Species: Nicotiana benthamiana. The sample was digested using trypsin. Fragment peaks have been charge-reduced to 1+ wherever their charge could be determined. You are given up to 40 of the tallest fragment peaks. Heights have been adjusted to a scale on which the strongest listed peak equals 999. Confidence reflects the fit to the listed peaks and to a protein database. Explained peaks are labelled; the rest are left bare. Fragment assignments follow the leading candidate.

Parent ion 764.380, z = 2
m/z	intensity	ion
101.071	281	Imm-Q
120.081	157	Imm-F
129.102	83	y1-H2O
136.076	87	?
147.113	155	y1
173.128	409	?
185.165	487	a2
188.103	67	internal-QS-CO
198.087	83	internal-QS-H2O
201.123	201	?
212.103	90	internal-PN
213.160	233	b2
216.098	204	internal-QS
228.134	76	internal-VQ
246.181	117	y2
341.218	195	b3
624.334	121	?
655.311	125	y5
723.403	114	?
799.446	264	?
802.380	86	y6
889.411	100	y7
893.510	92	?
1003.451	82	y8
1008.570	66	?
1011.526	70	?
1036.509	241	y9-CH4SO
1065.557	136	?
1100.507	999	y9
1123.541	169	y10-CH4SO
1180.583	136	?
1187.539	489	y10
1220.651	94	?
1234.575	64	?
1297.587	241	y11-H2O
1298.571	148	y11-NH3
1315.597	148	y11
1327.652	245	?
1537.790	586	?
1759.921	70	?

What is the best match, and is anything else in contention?
LVQSPNSFFM(+15.99)DVK (very strong)

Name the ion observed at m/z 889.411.
The peak at m/z 889.411 is y7: the last 7 residues (SFFMDVK), charge 1+.

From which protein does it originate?
40S ribosomal protein S27 (LOC104249383, A0A1U7YJ32, Nicotiana sylvestris), residues 26 to 38; it is shared, with other genes numbering 2.

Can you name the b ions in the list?
b2 and b3.